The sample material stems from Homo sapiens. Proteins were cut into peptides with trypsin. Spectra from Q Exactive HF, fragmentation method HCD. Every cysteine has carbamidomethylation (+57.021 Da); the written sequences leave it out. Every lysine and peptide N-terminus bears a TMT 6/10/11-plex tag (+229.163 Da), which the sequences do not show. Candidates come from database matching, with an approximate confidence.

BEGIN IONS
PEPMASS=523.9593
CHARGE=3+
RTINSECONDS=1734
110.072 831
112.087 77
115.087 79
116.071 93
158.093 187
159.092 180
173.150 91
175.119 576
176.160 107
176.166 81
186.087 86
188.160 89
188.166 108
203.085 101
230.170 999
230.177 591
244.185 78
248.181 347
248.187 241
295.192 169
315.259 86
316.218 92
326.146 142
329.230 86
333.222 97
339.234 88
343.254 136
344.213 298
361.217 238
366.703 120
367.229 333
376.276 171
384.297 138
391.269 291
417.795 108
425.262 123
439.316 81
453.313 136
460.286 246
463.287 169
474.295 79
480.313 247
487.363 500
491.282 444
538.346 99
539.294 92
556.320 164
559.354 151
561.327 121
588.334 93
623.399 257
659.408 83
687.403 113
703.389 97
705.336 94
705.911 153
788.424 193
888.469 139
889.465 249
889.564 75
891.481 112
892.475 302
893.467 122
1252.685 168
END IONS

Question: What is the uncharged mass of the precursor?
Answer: 1568.856 Da; that is (m/z − 1.00728) times 3.

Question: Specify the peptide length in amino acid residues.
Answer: 10 residues.

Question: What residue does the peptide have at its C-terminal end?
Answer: R = arginine.

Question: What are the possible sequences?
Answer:
1. HLHDNWILHR [0.99]

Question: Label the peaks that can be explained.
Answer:
mz,ion
230.170,whole tag
110.072,H immonium
175.119,y1
367.229,b1
480.313,b2
158.093,y1-NH3
159.092,W immonium
425.262,y3
366.703,b4^2+
538.346,y4
339.234,a1
112.087,R-NH3 immonium

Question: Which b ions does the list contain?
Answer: b1, b2 and b4.